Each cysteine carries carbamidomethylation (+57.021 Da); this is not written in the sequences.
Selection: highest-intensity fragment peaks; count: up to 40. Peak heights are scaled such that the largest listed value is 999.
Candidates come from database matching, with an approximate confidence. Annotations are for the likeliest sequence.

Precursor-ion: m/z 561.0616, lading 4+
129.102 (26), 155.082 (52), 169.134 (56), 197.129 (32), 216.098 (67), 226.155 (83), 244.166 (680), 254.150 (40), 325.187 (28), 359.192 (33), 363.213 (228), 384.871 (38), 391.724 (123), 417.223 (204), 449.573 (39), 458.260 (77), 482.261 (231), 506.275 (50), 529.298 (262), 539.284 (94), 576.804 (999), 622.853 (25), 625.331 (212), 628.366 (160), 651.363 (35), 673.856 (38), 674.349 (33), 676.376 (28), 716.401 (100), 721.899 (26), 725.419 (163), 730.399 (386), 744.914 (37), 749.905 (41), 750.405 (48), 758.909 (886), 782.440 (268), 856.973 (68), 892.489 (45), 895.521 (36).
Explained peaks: y(2) at 244.17 | y(3) at 359.19 | y(4) at 458.26 | y(5) at 529.30 | y(6) at 628.37 | y(7) at 725.42 | y(7)^2+ at 363.21 | y(8) at 782.44 | y(8)^2+ at 391.72 | y(9) at 895.52 | b(2) at 216.10 | b(10)^2+ at 576.80 | b(10)^3+ at 384.87 | b(11)^2+ at 625.33 | b(11)^3+ at 417.22 | b(12)^2+ at 673.86 | b(12)^3+ at 449.57 | b(13)^2+ at 730.40 | b(14)^2+ at 758.91 | b(14)^3+ at 506.28 | b(16)^2+ at 856.97 | b(17)^2+ at 892.49 | y(1)-H2O at 129.10 | y(2)-H2O at 226.16 | b(14)-H2O^2+ at 749.91 | internal-GP at 155.08 | internal-PV-CO at 169.13 | internal-PV at 197.13 | internal-GPV at 254.15 | internal-GPVA at 325.19 | internal-PVAVD at 482.26 | b(14)-H2O^2+ M+1 at 750.41
Top candidate: SQSKEPERPLPPLGPVAVDPK (very high)
Intensity explained: 94% | Bond coverage: 11 of 20

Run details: Conditions of this sample: run type: standard. The data were collected using HCD fragmentation. Origin: chemical peptide synthesis.